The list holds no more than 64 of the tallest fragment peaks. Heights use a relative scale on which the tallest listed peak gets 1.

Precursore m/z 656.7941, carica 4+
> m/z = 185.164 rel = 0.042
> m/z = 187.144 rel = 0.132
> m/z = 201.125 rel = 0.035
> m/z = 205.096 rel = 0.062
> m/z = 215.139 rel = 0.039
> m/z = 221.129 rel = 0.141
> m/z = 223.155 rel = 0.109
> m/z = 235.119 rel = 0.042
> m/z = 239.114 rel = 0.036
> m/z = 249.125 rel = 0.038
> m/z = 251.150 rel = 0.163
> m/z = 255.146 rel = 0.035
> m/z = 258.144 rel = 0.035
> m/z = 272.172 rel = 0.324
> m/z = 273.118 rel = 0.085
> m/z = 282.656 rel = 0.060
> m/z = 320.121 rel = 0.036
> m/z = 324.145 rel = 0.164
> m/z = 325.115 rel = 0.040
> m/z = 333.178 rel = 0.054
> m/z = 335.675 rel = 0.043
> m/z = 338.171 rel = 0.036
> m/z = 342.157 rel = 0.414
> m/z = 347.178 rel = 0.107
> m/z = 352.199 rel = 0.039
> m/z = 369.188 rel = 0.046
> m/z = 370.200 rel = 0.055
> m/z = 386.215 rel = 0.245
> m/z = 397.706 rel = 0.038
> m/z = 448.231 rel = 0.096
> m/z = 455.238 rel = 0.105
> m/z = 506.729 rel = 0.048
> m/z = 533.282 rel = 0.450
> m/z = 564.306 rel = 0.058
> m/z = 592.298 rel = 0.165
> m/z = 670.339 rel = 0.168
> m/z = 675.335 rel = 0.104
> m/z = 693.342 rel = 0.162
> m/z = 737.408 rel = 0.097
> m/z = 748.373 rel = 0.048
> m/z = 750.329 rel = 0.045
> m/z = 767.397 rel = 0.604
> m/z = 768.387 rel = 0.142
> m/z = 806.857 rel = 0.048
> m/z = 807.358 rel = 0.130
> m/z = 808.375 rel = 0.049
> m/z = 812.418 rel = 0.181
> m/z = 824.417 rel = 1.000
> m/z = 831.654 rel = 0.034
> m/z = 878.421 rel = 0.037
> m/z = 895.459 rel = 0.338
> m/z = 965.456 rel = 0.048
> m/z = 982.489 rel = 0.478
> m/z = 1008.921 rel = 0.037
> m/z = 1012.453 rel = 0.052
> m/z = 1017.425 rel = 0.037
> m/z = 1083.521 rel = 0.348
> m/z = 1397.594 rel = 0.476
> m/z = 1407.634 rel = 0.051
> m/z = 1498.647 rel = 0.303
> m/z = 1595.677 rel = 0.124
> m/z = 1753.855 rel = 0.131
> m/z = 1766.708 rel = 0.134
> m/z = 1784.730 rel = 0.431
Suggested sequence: GFHIHTFGDNTN[-17.0265]GC[+57.0215]TSAGPHFNPR
Probability: 40%
Close rivals: GFHIHTFGDN[-17.0265]TNGC[+57.0215]TSAGPHFNPR (prob. 30%)
These differ only in where the modification sits.
Ion assignments, assuming the first:
> m/z = 185.164 rel = 0.042 ann = n/a
> m/z = 187.144 rel = 0.132 ann = n/a
> m/z = 201.125 rel = 0.035 ann = n/a
> m/z = 205.096 rel = 0.062 ann = b2
> m/z = 215.139 rel = 0.039 ann = n/a
> m/z = 221.129 rel = 0.141 ann = internal TF-CO
> m/z = 223.155 rel = 0.109 ann = internal HI-CO
> m/z = 235.119 rel = 0.042 ann = internal PH
> m/z = 239.114 rel = 0.036 ann = internal HT
> m/z = 249.125 rel = 0.038 ann = internal TF
> m/z = 251.150 rel = 0.163 ann = internal HI
> m/z = 255.146 rel = 0.035 ann = y2-NH3
> m/z = 258.144 rel = 0.035 ann = n/a
> m/z = 272.172 rel = 0.324 ann = y2
> m/z = 273.118 rel = 0.085 ann = n/a
> m/z = 282.656 rel = 0.060 ann = n/a
> m/z = 320.121 rel = 0.036 ann = n/a
> m/z = 324.145 rel = 0.164 ann = b3-H2O
> m/z = 325.115 rel = 0.040 ann = n/a
> m/z = 333.178 rel = 0.054 ann = n/a
> m/z = 335.675 rel = 0.043 ann = y5++
> m/z = 338.171 rel = 0.036 ann = b6-H2O++
> m/z = 342.157 rel = 0.414 ann = b3
> m/z = 347.178 rel = 0.107 ann = b6++
> m/z = 352.199 rel = 0.039 ann = internal IHT
> m/z = 369.188 rel = 0.046 ann = y3-NH3
> m/z = 370.200 rel = 0.055 ann = n/a
> m/z = 386.215 rel = 0.245 ann = y3
> m/z = 397.706 rel = 0.038 ann = n/a
> m/z = 448.231 rel = 0.096 ann = y8++
> m/z = 455.238 rel = 0.105 ann = b4
> m/z = 506.729 rel = 0.048 ann = b9++
> m/z = 533.282 rel = 0.450 ann = y4
> m/z = 564.306 rel = 0.058 ann = a5
> m/z = 592.298 rel = 0.165 ann = b5
> m/z = 670.339 rel = 0.168 ann = y5
> m/z = 675.335 rel = 0.104 ann = b6-H2O
> m/z = 693.342 rel = 0.162 ann = b6
> m/z = 737.408 rel = 0.097 ann = n/a
> m/z = 748.373 rel = 0.048 ann = n/a
> m/z = 750.329 rel = 0.045 ann = n/a
> m/z = 767.397 rel = 0.604 ann = y6
> m/z = 768.387 rel = 0.142 ann = n/a
> m/z = 806.857 rel = 0.048 ann = y15++
> m/z = 807.358 rel = 0.130 ann = y22+++
> m/z = 808.375 rel = 0.049 ann = n/a
> m/z = 812.418 rel = 0.181 ann = n/a
> m/z = 824.417 rel = 1.000 ann = y7
> m/z = 831.654 rel = 0.034 ann = n/a
> m/z = 878.421 rel = 0.037 ann = y8-NH3
> m/z = 895.459 rel = 0.338 ann = y8
> m/z = 965.456 rel = 0.048 ann = y9-NH3
> m/z = 982.489 rel = 0.478 ann = y9
> m/z = 1008.921 rel = 0.037 ann = n/a
> m/z = 1012.453 rel = 0.052 ann = b9
> m/z = 1017.425 rel = 0.037 ann = n/a
> m/z = 1083.521 rel = 0.348 ann = y10
> m/z = 1397.594 rel = 0.476 ann = y13
> m/z = 1407.634 rel = 0.051 ann = n/a
> m/z = 1498.647 rel = 0.303 ann = y14
> m/z = 1595.677 rel = 0.124 ann = y15-NH3
> m/z = 1753.855 rel = 0.131 ann = n/a
> m/z = 1766.708 rel = 0.134 ann = y17-H2O
> m/z = 1784.730 rel = 0.431 ann = y17

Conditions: The sample originates from Sordaria macrospora. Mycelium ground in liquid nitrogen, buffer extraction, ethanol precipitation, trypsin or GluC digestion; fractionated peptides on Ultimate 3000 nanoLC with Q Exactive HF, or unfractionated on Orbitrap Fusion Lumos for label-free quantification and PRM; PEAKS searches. The sample: strain: R19027 (wild type); genotype: wild type; genome: PRJNA391581; material: mycelium; time: 7 days; medium: BMM liquid medium; method: trypsin digestion, pH 8. Proteins were proteolysed with trypsin.